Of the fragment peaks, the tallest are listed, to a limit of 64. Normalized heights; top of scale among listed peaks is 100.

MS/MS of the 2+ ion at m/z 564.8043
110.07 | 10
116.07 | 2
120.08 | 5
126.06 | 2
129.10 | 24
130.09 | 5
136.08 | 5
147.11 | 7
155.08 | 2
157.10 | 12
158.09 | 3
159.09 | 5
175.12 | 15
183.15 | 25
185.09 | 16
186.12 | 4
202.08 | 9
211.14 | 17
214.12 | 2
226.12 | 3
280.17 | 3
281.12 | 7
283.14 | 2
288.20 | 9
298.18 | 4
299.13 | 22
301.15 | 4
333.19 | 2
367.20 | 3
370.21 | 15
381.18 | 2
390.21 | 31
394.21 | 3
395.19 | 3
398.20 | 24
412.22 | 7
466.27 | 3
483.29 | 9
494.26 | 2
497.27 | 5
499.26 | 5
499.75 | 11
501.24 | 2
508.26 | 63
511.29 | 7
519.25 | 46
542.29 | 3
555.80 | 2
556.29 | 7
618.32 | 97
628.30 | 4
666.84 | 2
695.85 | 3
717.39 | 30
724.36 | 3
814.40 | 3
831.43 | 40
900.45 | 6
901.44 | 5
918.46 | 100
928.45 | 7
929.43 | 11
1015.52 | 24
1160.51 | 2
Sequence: LPSNVVEGSAR - confident, 99%
Modified residues: none; Mass error: +0.5 ppm; Matched intensity: 83%; Bonds covered: 9 of 10; Order not fixed by the main ion series: S9-A10
Ion assignments: y9 918.46, y6 618.32, y10^2 508.26, y5 519.25, y8 831.43, y4 390.21, y7 717.39, a2 183.15, int PSNV 398.20, y10 1015.52, int PSN 299.13, b2 211.14, int PS 185.09, y1 175.12, int PS-CO 157.10, y10-NH3^2 499.75, int SN 202.08, a5 483.29, b4 412.22, int PSN-H2O 281.12, precursor-NH3^2 556.29, b5 511.29, y9-H2O 900.45, y9-NH3 901.44, y10-H2O^2 499.26, int PSNVV 497.27, b3 298.18, int NV-CO 186.12, y6-NH3^2 301.15, b4-NH3 395.19, b3-H2O 280.17, y8-NH3 814.40, y1-NH3 158.09, b4-H2O 394.21, b5-NH3 494.26, int NV 214.12, y5-H2O 501.24, precursor-H2O^2 555.80, y3 333.19

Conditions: Enzyme: trypsin. Acquisition instrument: Q Exactive HF-X.